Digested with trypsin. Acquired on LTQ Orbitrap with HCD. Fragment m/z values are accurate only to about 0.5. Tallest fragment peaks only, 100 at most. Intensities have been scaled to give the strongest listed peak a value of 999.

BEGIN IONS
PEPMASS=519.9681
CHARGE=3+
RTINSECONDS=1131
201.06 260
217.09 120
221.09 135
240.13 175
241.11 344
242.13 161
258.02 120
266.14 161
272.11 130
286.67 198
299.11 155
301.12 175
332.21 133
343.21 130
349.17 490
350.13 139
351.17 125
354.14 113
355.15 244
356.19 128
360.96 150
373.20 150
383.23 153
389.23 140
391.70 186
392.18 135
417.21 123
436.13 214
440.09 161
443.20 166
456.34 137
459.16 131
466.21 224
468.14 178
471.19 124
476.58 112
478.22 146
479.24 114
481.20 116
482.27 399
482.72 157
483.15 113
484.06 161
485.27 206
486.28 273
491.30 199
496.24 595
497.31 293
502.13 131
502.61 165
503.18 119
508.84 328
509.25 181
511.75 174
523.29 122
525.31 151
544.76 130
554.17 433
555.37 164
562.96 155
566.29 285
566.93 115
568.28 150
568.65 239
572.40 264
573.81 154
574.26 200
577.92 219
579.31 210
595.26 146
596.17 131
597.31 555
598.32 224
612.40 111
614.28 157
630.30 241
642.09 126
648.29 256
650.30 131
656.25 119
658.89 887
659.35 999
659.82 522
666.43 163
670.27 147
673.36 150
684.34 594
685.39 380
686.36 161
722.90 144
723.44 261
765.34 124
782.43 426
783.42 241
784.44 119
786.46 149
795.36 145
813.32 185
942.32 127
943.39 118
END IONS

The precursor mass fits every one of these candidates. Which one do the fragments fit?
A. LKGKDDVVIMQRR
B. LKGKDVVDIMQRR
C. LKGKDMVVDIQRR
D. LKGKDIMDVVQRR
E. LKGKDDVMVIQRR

Candidate C: LKGKDMVVDIQRR.

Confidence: 0.99
Annotation:
299.11	b3
459.16	y3
482.27	y12 3+
508.84	y8 2+
566.29	y9 2+
572.40	y4
630.30	y10 2+
659.35	y11 2+
673.36	b6
722.90	y12 2+
786.46	y6